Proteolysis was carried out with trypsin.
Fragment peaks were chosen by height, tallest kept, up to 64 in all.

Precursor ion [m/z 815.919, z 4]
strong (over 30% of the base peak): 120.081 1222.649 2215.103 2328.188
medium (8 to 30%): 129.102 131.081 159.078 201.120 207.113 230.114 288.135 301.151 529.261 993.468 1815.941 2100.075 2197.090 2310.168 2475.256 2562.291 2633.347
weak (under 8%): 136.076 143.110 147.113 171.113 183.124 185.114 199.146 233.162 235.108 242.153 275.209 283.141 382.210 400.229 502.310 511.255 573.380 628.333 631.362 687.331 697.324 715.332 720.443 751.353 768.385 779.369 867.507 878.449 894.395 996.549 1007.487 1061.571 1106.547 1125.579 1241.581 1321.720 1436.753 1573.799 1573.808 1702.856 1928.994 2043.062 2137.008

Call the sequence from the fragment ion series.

The precursor m/z of 815.919 at charge 4+ translates to a neutral mass of 3259.647 Da.

Series: y; read from: C-terminus; start: water plus a proton (19.018):
y1 147.113: +128.095 = K
y2 275.209: +128.096 = K
y? 573.380: +298.171 = a gap of unknown composition
y? 720.443: +147.063 = F
y? 867.507: +147.064 = F
y? 996.549: +129.042 = E
y? 1125.579: +129.030 = E
y? 1222.649: +97.070 = P
y? 1321.720: +99.071 = V
y? 1436.753: +115.033 = D
y? 1573.799: +137.046 = H
y? 1702.856: +129.057 = E
y? 1815.941: +113.085 = L/I
y? 2043.062: +227.121 = a gap that may be A + R, or L/I + N, or Q + V (this step gives no order)
y? 2100.075: +57.013 = G
y? 2215.103: +115.028 = tentatively D
y? 2328.188: +113.085 = L/I
y? 2475.256: +147.068 = F
y? 2562.291: +87.035 = S
y? 2633.347: +71.056 = A
From the final y ion to the full peptide (MH+): 627.31 = a gap of unknown composition

b series, N-terminal residue first, counted from a proton (1.007):
b2 159.078: +158.071 = a gap that may be A + S, or G + T (this step gives no order)
b3 230.114: +71.036 = A
b4 301.151: +71.037 = A
b6 529.261: +228.110 = a gap that may be D + L/I, or E + V, or M + P (this step gives no order)
b7 628.333: +99.072 = V

Result: [158.071]AA[228.110]VASFL[115.028]G[227.121]LEHDVPEEFF[298.171]KK, incomplete where a mass is shown. L is written for L/I.

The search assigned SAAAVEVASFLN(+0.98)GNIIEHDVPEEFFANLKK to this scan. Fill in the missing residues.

158.071 = SA (calculated 158.069)
228.110 = VE (calculated 228.111)
115.028 = N(+0.98) (calculated 115.027)
227.121 = NI (calculated 227.127)
298.171 = ANL (calculated 298.164)
Peptide mass: 3259.640 Da (calculated).

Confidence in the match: strong, 85%
Could also be: SAAAVEVASFLNGNIIEHDVPEEFFANLKK via the M+1 peak - very weak, 5%
Fragment annotation (top candidate): 120.081 = F immonium, 129.102 = y1-H2O, 131.081 = a2, 147.113 = y1, 159.078 = b2, 171.113 = int AV, 207.113 = int SF-CO, 230.114 = b3, 235.108 = int SF, 275.209 = y2, 283.141 = b4-H2O, 301.151 = b4, 382.210 = b5-H2O, 511.255 = b6-H2O, 529.261 = b6, 573.380 = y5, 628.333 = b7, 720.443 = y6, 768.385 = b9-H2O, 867.507 = y7, 878.449 = y23^3+, 996.549 = y8, 1125.579 = y9, 1222.649 = y10, 1321.720 = y11, 1436.753 = y12, 1573.799 = y13, 1702.856 = y14, 1815.941 = y15, 1928.994 = y16, 2043.062 = y17, 2100.075 = y18, 2197.090 = y19-H2O, 2215.103 = y19, 2310.168 = y20-H2O, 2328.188 = y20, 2475.256 = y21, 2562.291 = y22, 2633.347 = y23